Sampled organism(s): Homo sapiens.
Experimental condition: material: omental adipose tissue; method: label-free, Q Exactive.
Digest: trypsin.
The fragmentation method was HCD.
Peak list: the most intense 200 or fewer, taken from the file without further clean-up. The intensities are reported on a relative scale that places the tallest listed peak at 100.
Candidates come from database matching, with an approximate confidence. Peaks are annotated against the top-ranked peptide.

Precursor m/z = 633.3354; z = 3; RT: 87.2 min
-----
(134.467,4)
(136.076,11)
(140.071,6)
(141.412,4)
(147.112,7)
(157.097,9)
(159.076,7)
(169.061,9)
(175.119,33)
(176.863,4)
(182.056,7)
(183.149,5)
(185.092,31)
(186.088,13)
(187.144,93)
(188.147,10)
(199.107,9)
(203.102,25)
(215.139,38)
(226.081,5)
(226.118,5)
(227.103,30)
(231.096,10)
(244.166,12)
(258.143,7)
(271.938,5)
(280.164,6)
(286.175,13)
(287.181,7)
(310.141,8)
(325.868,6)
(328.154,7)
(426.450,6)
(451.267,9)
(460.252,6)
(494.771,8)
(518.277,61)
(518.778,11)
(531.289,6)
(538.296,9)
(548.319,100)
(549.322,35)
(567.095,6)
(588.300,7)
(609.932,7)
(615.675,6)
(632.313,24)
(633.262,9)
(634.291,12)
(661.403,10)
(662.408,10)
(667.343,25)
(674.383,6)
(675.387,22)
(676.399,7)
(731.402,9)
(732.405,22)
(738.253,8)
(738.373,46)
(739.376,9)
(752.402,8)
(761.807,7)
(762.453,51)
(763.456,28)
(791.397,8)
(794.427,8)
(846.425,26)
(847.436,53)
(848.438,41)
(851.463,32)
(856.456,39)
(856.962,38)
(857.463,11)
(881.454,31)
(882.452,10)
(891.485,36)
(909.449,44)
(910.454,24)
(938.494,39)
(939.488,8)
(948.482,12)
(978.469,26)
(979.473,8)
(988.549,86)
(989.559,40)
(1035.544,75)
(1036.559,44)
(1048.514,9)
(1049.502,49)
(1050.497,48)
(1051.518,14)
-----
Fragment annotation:
175.119 y1 +R
451.267 y3 +LY
548.319 y4 +P
661.403 y5 +L
762.453 y6 +T
891.485 y7 +E
988.549 y8 +P
494.771 y8 2+
538.296 y9 2+ +S
856.456 y15 2+
186.088 b2 +GQ
909.449 b9
531.289 y4-NH3
169.061 b2-NH3
226.081 b3-NH3
881.454 a9
136.076 imm Y
549.322 y4 13C
662.408 y5 13C
763.456 y6 13C
856.962 y15 2+ 13C
857.463 y15 2+ 13C2
882.452 a9 13C
910.454 b9 13C
989.559 y8 13C
Top hit: GQGPRPQTSPETLPLYR picked at isotope +1
Conf.: very likely, 90%
Lower-ranked matches: none in contention
Calculated monoisotopic mass: 1895.9854 Da
Explained intensity: 37%
Cleavages seen: 9 of 16
Protein: ADAMTS-like protein 4 (ADAMTSL4, Q6UY14)
Location: 99-115
Measured neutral mass: 1896.984 Da (M+1 peak)